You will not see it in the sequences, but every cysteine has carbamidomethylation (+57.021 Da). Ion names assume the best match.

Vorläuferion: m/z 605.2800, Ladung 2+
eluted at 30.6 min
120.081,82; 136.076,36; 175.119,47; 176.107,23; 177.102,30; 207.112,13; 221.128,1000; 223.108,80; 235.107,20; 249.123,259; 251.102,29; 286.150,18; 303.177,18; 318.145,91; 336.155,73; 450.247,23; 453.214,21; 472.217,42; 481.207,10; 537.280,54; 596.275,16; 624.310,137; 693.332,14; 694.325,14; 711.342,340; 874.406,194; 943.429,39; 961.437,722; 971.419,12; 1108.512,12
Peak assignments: 120.081 is Imm-F; 136.076 is Imm-Y; 175.119 is y(1); 207.112 is internal FS-CO; 221.128 is a(2); 223.108 is internal SY-CO; 235.107 is internal FS; 249.123 is b(2); 251.102 is internal SY; 286.150 is y(2)-NH3; 303.177 is y(2); 318.145 is b(3)-H2O; 336.155 is b(3); 450.247 is y(3); 472.217 is y(8)-H2O^2; 481.207 is b(4)-H2O; 537.280 is y(4); 596.275 is precursor-H2O^2; 624.310 is y(5); 693.332 is y(6)-H2O; 711.342 is y(6); 874.406 is y(7); 943.429 is y(8)-H2O; 961.437 is y(8); 1108.512 is y(9)
First choice: TFSYSSSFQR
Estimated confidence: very high, 99%
Modified residues: none
Theoretical neutral mass: 1208.5462 Da
Bond coverage: 9 of 9

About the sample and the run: Sample details: run type: standard. Note that fragmentation was by HCD. Origin: chemical peptide synthesis.